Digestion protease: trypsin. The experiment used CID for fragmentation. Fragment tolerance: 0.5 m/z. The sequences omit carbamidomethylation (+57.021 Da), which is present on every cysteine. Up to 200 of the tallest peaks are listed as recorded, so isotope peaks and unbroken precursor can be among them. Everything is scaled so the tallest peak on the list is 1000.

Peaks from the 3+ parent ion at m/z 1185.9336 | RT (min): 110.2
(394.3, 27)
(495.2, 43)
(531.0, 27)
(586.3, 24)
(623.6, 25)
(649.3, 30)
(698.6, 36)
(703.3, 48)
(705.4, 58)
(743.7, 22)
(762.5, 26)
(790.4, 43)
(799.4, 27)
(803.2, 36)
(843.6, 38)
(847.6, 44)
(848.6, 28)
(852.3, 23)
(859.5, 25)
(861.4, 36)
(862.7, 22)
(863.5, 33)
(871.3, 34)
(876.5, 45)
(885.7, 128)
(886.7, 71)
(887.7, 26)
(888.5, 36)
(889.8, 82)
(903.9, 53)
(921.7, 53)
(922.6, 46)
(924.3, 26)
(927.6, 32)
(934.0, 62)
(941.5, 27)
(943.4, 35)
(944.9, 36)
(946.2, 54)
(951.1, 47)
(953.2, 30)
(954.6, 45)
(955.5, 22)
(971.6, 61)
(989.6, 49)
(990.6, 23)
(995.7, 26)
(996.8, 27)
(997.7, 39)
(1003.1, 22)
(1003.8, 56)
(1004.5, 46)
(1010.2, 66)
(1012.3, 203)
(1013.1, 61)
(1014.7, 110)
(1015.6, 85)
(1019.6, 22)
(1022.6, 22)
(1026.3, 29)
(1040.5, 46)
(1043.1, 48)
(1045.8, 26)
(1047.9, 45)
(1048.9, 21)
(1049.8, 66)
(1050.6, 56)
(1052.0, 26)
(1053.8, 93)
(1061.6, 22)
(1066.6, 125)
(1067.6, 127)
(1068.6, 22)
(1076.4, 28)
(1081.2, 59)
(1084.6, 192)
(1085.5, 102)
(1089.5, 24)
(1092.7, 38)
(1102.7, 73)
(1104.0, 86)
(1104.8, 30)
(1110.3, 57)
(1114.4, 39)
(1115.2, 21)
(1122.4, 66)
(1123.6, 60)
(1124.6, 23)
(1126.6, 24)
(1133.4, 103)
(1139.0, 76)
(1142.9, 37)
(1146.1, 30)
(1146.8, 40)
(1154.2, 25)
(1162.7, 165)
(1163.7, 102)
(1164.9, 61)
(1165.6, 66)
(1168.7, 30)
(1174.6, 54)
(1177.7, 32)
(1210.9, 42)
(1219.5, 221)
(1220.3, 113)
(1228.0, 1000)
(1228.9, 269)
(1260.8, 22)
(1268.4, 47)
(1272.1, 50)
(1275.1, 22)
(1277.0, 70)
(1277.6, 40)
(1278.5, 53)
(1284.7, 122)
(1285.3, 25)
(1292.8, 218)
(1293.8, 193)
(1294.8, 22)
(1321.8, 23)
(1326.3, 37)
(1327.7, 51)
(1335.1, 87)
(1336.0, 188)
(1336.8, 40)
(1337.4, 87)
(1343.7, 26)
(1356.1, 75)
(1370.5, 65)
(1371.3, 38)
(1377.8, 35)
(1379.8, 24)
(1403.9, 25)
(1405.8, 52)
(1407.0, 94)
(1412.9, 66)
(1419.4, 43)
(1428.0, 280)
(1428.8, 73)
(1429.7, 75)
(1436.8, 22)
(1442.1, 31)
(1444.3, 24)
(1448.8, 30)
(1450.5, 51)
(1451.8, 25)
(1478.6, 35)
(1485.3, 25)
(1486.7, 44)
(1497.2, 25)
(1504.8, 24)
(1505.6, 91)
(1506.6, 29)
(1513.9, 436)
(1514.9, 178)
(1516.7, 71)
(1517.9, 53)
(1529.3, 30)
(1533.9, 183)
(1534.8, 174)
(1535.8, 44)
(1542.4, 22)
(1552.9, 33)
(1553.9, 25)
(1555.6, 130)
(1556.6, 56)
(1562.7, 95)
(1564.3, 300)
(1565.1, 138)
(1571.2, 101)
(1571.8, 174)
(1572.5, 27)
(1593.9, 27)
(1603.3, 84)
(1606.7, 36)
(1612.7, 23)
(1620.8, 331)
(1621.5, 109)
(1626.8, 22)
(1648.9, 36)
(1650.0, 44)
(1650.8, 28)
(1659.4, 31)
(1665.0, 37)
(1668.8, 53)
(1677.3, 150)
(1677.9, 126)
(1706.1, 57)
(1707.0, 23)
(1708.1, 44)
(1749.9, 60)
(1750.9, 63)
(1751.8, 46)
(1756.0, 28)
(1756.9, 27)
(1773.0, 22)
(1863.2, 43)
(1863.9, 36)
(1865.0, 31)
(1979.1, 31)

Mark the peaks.
ion	m/z
y9	885.7
y10 +E	1014.7
y11 +Y	1177.7
y12 +D	1292.8
y13 +L	1405.8
y14 +Q	1533.9
y15 +D	1648.9
y16 +T	1749.9
y19++ +KDI	1053.8
y22++ +PNH	1228.0
y23++ +I	1284.7
y24++ +T	1335.1
y29++	1564.3
y33+++	1162.7
b10	888.5
b12 +TI	1102.7
b20++	1012.3
b25++	1336.0
b30++	1571.2
b32++ +VI	1677.3
b12-H2O	1084.6
y30++ or b31++	1620.8
y9 M+1	886.7
y10 M+1	1015.6
b12-H2O M+1	1085.5
y12 M+1	1293.8
y14 M+1	1534.8
y15 M+1	1650.0
y16 M+1	1750.9

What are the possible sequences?
- AASSLTGDNATIPNHKDITDQLDYEGELGIVIGK [secure]

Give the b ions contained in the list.
b10, b12, b20, b25, b30 and b32.